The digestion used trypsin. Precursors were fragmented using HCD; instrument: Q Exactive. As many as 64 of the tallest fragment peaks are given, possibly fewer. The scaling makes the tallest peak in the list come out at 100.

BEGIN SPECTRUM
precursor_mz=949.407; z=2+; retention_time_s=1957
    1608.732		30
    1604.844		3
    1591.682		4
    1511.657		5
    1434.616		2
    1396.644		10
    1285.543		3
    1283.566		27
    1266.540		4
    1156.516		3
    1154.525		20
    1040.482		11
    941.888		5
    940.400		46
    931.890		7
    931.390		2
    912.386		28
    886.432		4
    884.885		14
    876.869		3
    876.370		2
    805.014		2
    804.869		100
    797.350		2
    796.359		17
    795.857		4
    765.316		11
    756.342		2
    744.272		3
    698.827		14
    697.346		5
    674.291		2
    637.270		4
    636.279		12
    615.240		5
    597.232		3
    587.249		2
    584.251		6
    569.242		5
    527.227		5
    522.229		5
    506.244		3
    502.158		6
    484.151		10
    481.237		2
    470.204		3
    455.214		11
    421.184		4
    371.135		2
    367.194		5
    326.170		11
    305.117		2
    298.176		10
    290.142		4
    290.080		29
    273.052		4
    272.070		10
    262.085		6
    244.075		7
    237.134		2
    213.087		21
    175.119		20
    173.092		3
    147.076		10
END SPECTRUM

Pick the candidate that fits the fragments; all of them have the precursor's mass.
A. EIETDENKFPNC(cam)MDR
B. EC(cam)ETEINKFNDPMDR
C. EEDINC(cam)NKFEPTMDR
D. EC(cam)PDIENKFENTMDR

It is D, EC(cam)PDIENKFENTMDR.

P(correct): 99%
Fragment ions: y1 175.119; y2 290.142; y3 421.184; y4 522.229; y5 636.279; y6 765.316; y7 912.386; y8 1040.482; y9 1154.525; y10 1283.566; y11 1396.644; y11^2+ 698.827; y12^2+ 756.342; y13 1608.732; y13^2+ 804.869; y14^2+ 884.885; b2 290.080; b4 502.158; b5 615.240; y10-17 1266.540; y13-18^2+ 795.857; y13-17^2+ 796.359; y14-17^2+ 876.370; b2-18 272.070; b4-18 484.151; b5-18 597.232; a2 262.085; a5 587.249; p-18^2+ 940.400; int. PD 213.087; int. PDI 326.170; int. PDIE 455.214; int. PDIENK 697.346; y14-17^2+ M+1 876.869